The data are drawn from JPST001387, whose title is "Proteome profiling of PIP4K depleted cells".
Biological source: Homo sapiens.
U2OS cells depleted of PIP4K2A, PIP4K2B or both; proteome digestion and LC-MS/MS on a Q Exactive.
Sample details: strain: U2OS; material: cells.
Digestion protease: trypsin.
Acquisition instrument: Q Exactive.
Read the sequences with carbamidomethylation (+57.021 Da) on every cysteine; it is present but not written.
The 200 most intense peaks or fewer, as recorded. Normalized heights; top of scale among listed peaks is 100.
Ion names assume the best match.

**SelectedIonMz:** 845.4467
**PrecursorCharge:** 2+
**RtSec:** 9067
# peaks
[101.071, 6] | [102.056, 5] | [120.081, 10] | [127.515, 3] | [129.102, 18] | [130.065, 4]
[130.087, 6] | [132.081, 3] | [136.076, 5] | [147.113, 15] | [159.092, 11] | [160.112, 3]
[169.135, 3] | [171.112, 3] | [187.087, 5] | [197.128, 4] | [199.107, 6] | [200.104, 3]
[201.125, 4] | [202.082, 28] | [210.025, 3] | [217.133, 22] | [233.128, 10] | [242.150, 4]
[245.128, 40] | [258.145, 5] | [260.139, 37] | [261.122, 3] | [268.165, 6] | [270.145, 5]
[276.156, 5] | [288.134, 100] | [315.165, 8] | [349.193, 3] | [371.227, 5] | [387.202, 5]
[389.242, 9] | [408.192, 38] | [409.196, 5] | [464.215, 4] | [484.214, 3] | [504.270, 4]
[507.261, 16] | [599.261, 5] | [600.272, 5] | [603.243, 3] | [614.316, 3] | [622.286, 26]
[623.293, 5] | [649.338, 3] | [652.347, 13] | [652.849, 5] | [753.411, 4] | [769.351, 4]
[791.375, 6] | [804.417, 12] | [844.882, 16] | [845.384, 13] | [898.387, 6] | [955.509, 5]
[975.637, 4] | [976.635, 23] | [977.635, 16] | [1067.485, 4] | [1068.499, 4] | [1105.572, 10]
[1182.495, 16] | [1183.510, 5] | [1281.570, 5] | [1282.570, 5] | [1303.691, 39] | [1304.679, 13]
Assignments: 101.071 is imm(Q), 129.102 is y1-H2O+, 130.087 is y1-NH3+, 147.113 is y1+, 159.092 is imm(W), 201.125 is y2-NH3+, 260.139 is a2+, 288.134 is b2+, 349.193 is y3+, 387.202 is b3+, 464.215 is y4+, 614.316 is int PTSLQS, 652.347 is y12++, 652.849 is y12++ M+1, 1105.572 is y10+, 1303.691 is y12+
Call: TWVPTSLQSLIDMAK - 90%
Formula: C76H124N18O23S; Mass error: -1.1 ppm; Matched intensity: 37%; Bonds covered: 6 of 14; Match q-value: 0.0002; Protein match: Tuftelin-interacting protein 11 (TFIP11, Q9UBB9); Species: Homo sapiens; Stretches of unproven order: T1-W2, P4-T5, S6-I11, M13-A14